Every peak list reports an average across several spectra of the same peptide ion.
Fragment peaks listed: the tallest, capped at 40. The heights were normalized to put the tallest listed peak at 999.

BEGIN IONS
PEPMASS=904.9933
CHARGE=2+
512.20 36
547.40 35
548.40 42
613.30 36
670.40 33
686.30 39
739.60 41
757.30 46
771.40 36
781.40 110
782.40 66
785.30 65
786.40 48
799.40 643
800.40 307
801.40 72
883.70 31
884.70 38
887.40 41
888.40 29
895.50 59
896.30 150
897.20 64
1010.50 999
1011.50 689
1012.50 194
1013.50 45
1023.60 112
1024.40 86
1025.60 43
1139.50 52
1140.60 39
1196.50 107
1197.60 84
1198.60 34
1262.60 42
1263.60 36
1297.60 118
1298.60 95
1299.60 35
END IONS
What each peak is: b5 512.20 | y4 547.40 | b6 613.30 | b7 670.40 | a8 771.40 | b8-H2O 781.40 | b8-H2O isotope 782.40 | b8 799.40 | b8 isotope 800.40 | y8-H2O 895.50 | y9 1010.50 | y9 isotope 1011.50 | y10 1139.50 | y10 isotope 1140.60 | y11 1196.50 | y11 isotope 1197.60 | b13 1262.60 | b13 isotope 1263.60 | y12 1297.60 | y12 isotope 1298.60
Proposed sequence: LDVAITGEPPPTATWLK
Probability: 0.90
PTMs: none; Calculated mass: 1807.9720 Da; Share of listed intensity explained: 74%

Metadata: Sample from Rattus norvegicus. The experiment used CID for fragmentation. Fragment masses are of low resolution, good to about 0.5 m/z.